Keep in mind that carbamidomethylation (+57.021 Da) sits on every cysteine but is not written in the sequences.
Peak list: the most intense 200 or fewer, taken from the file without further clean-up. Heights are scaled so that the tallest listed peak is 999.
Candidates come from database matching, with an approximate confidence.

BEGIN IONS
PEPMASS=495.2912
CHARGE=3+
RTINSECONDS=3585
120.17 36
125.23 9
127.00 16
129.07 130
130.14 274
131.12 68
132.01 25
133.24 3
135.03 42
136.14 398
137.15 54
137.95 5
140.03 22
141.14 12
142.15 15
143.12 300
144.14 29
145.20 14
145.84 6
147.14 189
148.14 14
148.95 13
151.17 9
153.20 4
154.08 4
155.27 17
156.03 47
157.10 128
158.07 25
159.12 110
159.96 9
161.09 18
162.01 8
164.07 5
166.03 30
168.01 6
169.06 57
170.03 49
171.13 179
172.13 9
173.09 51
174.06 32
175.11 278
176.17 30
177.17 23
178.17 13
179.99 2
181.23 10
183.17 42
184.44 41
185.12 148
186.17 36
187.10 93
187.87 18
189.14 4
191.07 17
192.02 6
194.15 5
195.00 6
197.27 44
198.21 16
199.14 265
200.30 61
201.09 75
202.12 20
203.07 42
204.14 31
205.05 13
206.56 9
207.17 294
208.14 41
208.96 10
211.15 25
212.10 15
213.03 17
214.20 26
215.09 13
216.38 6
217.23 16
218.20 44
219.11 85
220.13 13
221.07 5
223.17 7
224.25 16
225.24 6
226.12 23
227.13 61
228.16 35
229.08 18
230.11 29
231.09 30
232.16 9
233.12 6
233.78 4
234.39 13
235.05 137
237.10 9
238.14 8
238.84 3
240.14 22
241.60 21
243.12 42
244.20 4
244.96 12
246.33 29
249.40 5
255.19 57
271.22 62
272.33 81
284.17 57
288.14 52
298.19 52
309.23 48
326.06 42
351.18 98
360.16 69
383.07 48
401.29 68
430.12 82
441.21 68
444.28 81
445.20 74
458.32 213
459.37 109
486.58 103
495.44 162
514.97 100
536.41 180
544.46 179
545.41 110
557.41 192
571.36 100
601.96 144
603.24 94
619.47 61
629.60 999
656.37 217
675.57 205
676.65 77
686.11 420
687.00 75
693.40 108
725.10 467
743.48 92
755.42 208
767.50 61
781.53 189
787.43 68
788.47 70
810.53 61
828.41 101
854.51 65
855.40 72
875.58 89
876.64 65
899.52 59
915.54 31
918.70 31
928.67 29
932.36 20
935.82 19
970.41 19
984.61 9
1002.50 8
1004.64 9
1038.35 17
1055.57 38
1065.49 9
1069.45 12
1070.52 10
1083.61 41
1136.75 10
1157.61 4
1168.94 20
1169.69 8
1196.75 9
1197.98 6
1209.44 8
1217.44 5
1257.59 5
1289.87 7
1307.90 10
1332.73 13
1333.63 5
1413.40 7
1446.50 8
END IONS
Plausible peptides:
1) LLADRGDSVVGLIR [0.99]
Mods: none
Molecular formula: C64H114N20O20
Precursor error: -0.0 ppm
Matched intensity: 32%
Cleavages seen: 12 of 13
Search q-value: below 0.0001
Protein's organism: Mycolicibacterium smegmatis
Precursor neutral mass: 1482.852 Da
Labelled peaks:
157.10 → y1-H2O
175.11 → y1
199.14 → a2
207.17 → b4^2+
227.13 → b2
271.22 → y2-NH3
288.14 → y2
298.19 → b3
401.29 → y3
430.12 → y8^2+
458.32 → y4 or y9^2+
536.41 → y10^2+
557.41 → y5
629.60 → y12^2+
656.37 → y6
686.11 → y13^2+
743.48 → y7
828.41 → b8
915.54 → y9
1083.61 → b11

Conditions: Derived from Mycolicibacterium smegmatis. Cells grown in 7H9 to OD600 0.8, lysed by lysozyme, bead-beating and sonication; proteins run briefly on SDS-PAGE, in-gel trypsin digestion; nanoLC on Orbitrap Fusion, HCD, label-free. The sample: material: whole cells; medium: Middlebrook 7H9; time: mid-exponential phase (OD600 0.8); genotype: wild type. Proteolytic enzyme: trypsin. The instrument was Orbitrap Fusion. MS2 resolution: low (0.5 m/z tolerance).